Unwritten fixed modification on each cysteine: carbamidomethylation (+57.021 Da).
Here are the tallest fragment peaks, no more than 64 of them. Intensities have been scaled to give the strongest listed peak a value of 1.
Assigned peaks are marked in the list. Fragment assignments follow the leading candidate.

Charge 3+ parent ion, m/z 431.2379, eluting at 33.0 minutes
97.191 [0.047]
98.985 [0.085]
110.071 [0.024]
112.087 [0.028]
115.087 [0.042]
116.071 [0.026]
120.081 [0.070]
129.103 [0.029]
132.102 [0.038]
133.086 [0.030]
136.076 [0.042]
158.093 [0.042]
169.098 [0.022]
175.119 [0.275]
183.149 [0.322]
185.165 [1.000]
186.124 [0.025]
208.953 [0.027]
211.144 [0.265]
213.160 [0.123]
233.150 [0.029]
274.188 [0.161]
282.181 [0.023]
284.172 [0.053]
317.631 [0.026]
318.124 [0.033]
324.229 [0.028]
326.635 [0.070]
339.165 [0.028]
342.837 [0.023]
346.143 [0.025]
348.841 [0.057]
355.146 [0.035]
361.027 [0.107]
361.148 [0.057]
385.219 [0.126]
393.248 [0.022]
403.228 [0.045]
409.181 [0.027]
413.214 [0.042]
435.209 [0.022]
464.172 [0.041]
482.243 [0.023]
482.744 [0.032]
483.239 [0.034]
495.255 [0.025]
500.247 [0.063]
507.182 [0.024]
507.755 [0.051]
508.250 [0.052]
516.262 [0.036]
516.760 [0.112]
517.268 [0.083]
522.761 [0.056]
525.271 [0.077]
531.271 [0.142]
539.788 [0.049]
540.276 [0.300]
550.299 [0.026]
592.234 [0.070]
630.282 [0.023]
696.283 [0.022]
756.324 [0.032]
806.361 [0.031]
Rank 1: no peptide assigned
Precursor neutral mass: 1290.692 Da

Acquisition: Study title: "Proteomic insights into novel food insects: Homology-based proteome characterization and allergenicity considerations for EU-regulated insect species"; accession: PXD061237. Dried whole insects milled to powder; heterogeneous phase digestion with trypsin after TCEP reduction and IAA alkylation; nano-HPLC C18 (short 12 min or long 92 min gradient), Q Exactive DDA top 10. The sample: material: dried whole insect powder. The digest was prepared with trypsin. Data acquired on Q Exactive HF.